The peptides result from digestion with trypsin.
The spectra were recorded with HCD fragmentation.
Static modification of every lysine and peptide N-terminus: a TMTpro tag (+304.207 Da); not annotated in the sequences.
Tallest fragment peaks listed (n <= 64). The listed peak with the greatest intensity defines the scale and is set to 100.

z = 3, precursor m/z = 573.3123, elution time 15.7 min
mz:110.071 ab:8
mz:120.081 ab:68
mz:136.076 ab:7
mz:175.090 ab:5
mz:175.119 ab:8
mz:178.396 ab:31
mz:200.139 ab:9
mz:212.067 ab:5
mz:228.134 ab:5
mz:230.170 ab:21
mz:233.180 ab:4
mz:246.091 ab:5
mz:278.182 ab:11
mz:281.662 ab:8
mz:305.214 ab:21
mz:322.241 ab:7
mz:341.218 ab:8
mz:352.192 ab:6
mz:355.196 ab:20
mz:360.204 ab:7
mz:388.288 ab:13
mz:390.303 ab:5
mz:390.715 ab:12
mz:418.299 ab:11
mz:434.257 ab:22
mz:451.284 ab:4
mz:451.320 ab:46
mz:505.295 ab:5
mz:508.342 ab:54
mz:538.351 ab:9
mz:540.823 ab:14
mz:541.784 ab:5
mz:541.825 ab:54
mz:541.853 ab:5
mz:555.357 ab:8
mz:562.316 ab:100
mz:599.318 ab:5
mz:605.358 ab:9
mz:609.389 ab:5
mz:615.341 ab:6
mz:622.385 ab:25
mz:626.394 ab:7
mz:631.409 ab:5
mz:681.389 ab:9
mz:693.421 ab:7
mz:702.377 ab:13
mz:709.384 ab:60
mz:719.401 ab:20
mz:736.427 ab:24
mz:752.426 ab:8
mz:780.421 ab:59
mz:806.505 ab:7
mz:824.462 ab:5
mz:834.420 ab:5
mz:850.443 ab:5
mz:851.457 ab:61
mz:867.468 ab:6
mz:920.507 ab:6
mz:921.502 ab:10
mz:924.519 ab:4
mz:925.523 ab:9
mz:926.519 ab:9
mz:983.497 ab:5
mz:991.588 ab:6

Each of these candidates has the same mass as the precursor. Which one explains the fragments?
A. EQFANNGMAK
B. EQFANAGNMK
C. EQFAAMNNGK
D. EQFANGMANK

C
b and y ions with a match: 6 for A, 6 for B, 10 for C and 6 for D.

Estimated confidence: 99%
Labelled peaks: 120.081 -> immonium F, 246.091 -> int MN, 305.214 -> cleaved tag, 360.204 -> y4-17^2+, 434.257 -> b1, 451.320 -> y1, 508.342 -> y2, 562.316 -> b2, 605.358 -> y3-17, 622.385 -> y3, 681.389 -> a3, 709.384 -> b3, 719.401 -> y4-17, 736.427 -> y4, 752.426 -> a4, 780.421 -> b4, 850.443 -> y5-17, 851.457 -> b5, 867.468 -> y5